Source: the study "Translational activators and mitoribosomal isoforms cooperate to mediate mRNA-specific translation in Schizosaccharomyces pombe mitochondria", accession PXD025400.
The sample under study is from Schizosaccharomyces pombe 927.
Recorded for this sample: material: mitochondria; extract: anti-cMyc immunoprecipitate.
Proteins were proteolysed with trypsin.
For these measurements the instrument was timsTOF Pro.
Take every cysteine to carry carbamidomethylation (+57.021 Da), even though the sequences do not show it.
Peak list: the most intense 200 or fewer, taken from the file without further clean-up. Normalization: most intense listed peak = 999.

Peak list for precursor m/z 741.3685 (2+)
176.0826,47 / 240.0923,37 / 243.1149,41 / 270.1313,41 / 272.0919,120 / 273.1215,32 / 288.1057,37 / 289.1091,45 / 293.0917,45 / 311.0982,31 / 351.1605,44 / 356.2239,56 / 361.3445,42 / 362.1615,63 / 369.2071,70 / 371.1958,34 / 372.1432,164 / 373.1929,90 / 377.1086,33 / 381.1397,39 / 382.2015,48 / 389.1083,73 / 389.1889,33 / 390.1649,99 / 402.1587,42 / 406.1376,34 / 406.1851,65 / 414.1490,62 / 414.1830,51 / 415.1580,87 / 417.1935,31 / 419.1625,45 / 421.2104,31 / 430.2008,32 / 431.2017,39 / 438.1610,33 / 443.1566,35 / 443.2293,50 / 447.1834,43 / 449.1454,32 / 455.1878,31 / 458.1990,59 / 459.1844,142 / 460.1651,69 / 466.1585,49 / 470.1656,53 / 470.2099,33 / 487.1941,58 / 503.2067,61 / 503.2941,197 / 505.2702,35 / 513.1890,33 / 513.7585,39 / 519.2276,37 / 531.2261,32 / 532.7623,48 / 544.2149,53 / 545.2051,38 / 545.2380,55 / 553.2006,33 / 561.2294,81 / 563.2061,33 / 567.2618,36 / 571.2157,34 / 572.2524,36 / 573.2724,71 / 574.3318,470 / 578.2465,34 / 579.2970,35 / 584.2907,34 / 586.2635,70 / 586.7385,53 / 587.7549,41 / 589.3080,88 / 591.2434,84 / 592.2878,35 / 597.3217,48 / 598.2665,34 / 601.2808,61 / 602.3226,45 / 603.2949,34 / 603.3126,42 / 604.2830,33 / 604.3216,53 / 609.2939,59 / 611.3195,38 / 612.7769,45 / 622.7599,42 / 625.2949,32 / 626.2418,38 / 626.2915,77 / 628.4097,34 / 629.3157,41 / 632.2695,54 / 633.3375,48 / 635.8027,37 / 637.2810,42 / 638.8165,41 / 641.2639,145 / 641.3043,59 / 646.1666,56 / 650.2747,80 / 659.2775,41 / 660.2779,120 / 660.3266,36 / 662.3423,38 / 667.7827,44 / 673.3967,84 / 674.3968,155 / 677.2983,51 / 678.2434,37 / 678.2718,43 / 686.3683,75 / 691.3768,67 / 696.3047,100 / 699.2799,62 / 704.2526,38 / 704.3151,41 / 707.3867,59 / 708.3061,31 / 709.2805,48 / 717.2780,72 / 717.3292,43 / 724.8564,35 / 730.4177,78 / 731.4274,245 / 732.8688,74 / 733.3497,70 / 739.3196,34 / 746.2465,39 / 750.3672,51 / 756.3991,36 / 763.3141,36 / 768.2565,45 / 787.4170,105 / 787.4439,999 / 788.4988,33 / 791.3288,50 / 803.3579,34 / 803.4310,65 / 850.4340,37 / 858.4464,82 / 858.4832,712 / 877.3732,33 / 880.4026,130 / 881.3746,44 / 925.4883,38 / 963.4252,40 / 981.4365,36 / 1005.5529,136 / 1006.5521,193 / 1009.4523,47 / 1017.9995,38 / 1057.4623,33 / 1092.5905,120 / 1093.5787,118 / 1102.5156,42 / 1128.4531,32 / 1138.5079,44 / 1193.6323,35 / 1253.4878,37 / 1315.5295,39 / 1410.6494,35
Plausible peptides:
- SNSTSFAGGVASIAGR [high, 99%]
Elemental formula: C61H100N20O23; Theoretical neutral mass: 1480.7270 Da; Precursor mass error: -3.1 ppm; Explained intensity: 32%; Bonds covered: 9 of 15; Source protein: Glycerol dehydrogenase 1 (gld1, O13702); Residues: 246-261; Stretches of unproven order: S1-S3, S12-R16
Marked peaks: 787.4439 [y9] | 858.4832 [y10] | 574.3318 [y6] | 503.2941 [y5] | 459.1844 [b5-H2O] | 1005.5529 [y11] | 1092.5905 [y12] | 272.0919 [b3-NH3] | 390.1649 [b4] | 673.3967 [y7] | 730.4177 [y8] | 732.8688 [precursor-NH3++] | 460.1651 [b5-NH3] | 677.2983 [b7-H2O] | 791.3288 [b9-H2O] | 597.3217 [y13++] | 289.1091 [b3] | 678.2718 [b7-NH3] | 1193.6323 [y13]